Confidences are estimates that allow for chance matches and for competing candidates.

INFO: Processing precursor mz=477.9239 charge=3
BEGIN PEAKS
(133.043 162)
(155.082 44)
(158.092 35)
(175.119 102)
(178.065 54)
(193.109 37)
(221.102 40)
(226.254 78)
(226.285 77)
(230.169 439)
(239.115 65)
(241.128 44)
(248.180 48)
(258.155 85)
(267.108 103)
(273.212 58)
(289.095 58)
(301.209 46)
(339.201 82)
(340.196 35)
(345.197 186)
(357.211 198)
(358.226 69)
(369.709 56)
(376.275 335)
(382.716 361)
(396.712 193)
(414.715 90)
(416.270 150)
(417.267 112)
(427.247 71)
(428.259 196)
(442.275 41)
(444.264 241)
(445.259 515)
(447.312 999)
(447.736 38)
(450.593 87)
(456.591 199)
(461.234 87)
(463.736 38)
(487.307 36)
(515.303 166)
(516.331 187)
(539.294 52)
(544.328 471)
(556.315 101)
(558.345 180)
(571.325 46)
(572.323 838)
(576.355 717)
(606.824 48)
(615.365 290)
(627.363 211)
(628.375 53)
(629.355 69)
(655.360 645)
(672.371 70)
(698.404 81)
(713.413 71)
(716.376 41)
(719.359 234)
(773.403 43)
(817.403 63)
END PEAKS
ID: [TMT6plex]-DVAGM[Oxidation]HEAK[TMT6plex] (0.90)
PTMs: a TMT 6/10/11-plex tag on the N-terminus, oxidation on M5 and a TMT 6/10/11-plex tag on K9
Molecular formula: C55[13C]8H104N14[15N]2O19S
Monoisotopic mass: 1430.7593 Da
Precursor error: -6.6 ppm
Share of listed intensity explained: 59%
Protein: Mitochondrial inner membrane m-AAA protease component paraplegin (SPG7, Q9UQ90)
Position in protein: 310-318
Organism: Homo sapiens
Neutral mass: 1430.750 Da
Order taken from the database: none
Identified fragments:
BEGIN PEAKS
(133.043 162) [none]
(155.082 44) [none]
(158.092 35) [none]
(175.119 102) [none]
(178.065 54) [none]
(193.109 37) [none]
(221.102 40) [none]
(226.254 78) [none]
(226.285 77) [none]
(230.169 439) [intact tag]
(239.115 65) [internal-HE-28]
(241.128 44) [none]
(248.180 48) [none]
(258.155 85) [none]
(267.108 103) [internal-HE]
(273.212 58) [none]
(289.095 58) [none]
(301.209 46) [none]
(339.201 82) [none]
(340.196 35) [none]
(345.197 186) [b1]
(357.211 198) [y4^2]
(358.226 69) [none]
(369.709 56) [none]
(376.275 335) [y1]
(382.716 361) [none]
(396.712 193) [none]
(414.715 90) [none]
(416.270 150) [a2]
(417.267 112) [none]
(427.247 71) [none]
(428.259 196) [none]
(442.275 41) [none]
(444.264 241) [b2]
(445.259 515) [none]
(447.312 999) [y2]
(447.736 38) [none]
(450.593 87) [none]
(456.591 199) [p-64^3]
(461.234 87) [none]
(463.736 38) [none]
(487.307 36) [a3]
(515.303 166) [b3]
(516.331 187) [none]
(539.294 52) [none]
(544.328 471) [a4]
(556.315 101) [none]
(558.345 180) [y3-18]
(571.325 46) [none]
(572.323 838) [b4]
(576.355 717) [y3]
(606.824 48) [none]
(615.365 290) [none]
(627.363 211) [none]
(628.375 53) [none]
(629.355 69) [none]
(655.360 645) [b5-64]
(672.371 70) [none]
(698.404 81) [none]
(713.413 71) [y4]
(716.376 41) [none]
(719.359 234) [b5]
(773.403 43) [none]
(817.403 63) [none]
END PEAKS

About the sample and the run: organism=Homo sapiens. The sample: strain: SaOS-2; material: osteosarcoma cells; tmt mix: MST4 overexpression and empty vector control, three replicates each. Digestion enzyme: trypsin. The instrument was Orbitrap Fusion, and the fragmentation method was HCD.